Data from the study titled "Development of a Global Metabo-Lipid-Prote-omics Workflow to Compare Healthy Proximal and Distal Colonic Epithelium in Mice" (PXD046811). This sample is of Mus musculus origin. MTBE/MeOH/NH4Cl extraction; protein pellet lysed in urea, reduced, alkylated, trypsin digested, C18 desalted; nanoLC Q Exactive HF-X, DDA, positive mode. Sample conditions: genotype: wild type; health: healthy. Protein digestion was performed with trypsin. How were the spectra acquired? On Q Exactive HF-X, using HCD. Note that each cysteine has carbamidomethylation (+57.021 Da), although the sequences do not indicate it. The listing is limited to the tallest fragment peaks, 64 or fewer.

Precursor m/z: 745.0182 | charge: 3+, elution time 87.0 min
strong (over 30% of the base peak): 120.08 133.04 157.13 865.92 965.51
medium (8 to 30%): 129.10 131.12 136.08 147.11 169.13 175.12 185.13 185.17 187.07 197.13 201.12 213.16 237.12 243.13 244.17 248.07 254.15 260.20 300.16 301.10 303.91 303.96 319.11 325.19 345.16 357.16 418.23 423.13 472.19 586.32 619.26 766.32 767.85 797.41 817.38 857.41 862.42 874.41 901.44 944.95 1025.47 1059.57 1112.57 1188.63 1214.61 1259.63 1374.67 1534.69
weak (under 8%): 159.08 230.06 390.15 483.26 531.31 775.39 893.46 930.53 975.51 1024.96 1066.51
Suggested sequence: ALCSAPVCDFFPAHEISSPK
Confidence: almost certain, 99%
Elemental formula: C99H149N25O30S2; Share of listed intensity explained: 75%; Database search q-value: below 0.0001; Protein: Carbohydrate sulfotransferase 4 (Chst4, Q9R1I1); Neutral mass: 2232.033 Da
What each peak is:
ion	m/z
y15++	865.92
y9	965.51
imm. C(cam)	133.04
a2	157.13
imm. F	120.08
b2	185.13
int(CSA-H2O)	301.10
y13++	767.85
y16++	901.44
y2	244.17
y10	1112.57
int(CSA)	319.11
y1	147.11
int(PVCD)	472.19
b3	345.16
y1-H2O	129.10
y17++	944.95
int(PV-CO)	169.13
int(PV)	197.13
int(PVC)	357.16
y14++	817.38
int(CS)	248.07
y4	418.23
y18++ isotope	1025.47
y13	1534.69
y12	1374.67
int(EI)	243.13
y11	1259.63
y15-NH3++	857.41
int(CDF)	423.13
int(IS)	201.12
y7	797.41
int(PVCDF)	619.26
int(PVCDFF)	766.32
int(CS-H2O)	230.06
int(SA)	159.08
y18++	1024.96
y5	531.31
y9++	483.26